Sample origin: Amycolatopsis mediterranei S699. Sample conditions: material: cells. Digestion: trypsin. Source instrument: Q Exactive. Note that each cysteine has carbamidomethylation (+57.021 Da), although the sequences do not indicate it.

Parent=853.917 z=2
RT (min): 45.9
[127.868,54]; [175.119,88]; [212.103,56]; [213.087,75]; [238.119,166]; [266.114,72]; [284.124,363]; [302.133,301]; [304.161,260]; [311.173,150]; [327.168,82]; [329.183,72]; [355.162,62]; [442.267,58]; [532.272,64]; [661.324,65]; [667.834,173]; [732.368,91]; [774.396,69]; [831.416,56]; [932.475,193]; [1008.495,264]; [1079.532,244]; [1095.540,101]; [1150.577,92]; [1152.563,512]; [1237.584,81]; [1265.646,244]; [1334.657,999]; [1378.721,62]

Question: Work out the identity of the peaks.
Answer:
| m/z | ion |
|---|---|
| 1334.657 | y12 |
| 284.124 | b3-H2O |
| 302.133 | b3 |
| 1008.495 | y8 |
| 304.161 | y2 |
| 1079.532 | y9 |
| 667.834 | y12++ |
| 1150.577 | y10 |
| 175.119 | y1 |
| 327.168 | int. AAPS |
| 1237.584 | y11 |
| 213.087 | b2-H2O |
| 774.396 | y6 |
| 661.324 | y5 |
| 532.272 | y4 |
| 355.162 | b4-H2O |

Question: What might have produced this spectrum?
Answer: ETAAPSAASFIELDER (prob. 99%)
Looks chimeric with: AASVILGYTVANDVSAR (2+), giving b4 329.183, b5 442.267, y9 932.475, y10 1095.540, y11 1152.563, y12 1265.646, y13 1378.721